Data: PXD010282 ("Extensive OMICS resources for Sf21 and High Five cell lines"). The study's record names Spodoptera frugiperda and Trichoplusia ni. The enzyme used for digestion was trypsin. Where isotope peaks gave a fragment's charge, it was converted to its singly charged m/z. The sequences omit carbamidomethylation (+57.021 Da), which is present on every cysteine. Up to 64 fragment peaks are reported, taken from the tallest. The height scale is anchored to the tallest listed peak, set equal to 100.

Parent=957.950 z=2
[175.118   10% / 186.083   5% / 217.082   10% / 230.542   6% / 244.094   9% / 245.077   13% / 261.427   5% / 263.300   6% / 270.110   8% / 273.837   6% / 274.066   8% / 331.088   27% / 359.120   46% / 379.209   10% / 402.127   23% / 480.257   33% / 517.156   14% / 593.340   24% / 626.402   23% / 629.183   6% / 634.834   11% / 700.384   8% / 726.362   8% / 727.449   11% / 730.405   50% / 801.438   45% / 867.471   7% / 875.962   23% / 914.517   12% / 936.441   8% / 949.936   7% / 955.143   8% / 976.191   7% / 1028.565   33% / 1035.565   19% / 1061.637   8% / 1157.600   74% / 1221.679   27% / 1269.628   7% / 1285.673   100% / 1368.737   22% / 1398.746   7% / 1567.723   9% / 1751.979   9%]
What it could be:
1. [Carbamyl]-DDGADIQENLAHITGFR | good, 85%
Modified residues: carbamylation on the N-terminus
Molecular formula: C80H123N25O30
Calculated mass: 1913.8868 Da
Backbone bonds with an ion: 14 of 16
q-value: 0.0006
Protein: Glutaredoxin-2, mitochondrial (LOC113492949, A0A7E5VE04)
Observed mass: 1913.885 Da
Order taken from the database: D1-D2, G15-F16
Peak annotations:
[175.118   10% = y1 / 186.083   5% = unassigned / 217.082   10% = unassigned / 230.542   6% = unassigned / 244.094   9% = internal EN / 245.077   13% = unassigned / 261.427   5% = unassigned / 263.300   6% = unassigned / 270.110   8% = unassigned / 273.837   6% = unassigned / 274.066   8% = b2 / 331.088   27% = b3 / 359.120   46% = internal DGAD / 379.209   10% = y3 / 402.127   23% = b4 / 480.257   33% = y4 / 517.156   14% = b5 / 593.340   24% = y5 / 626.402   23% = unassigned / 629.183   6% = unassigned / 634.834   11% = unassigned / 700.384   8% = unassigned / 726.362   8% = unassigned / 727.449   11% = unassigned / 730.405   50% = y6 / 801.438   45% = y7 / 867.471   7% = unassigned / 875.962   23% = unassigned / 914.517   12% = y8 / 936.441   8% = unassigned / 949.936   7% = unassigned / 955.143   8% = unassigned / 976.191   7% = unassigned / 1028.565   33% = y9 / 1035.565   19% = unassigned / 1061.637   8% = unassigned / 1157.600   74% = y10 / 1221.679   27% = unassigned / 1269.628   7% = unassigned / 1285.673   100% = y11 / 1368.737   22% = unassigned / 1398.746   7% = y12 / 1567.723   9% = unassigned / 1751.979   9% = unassigned]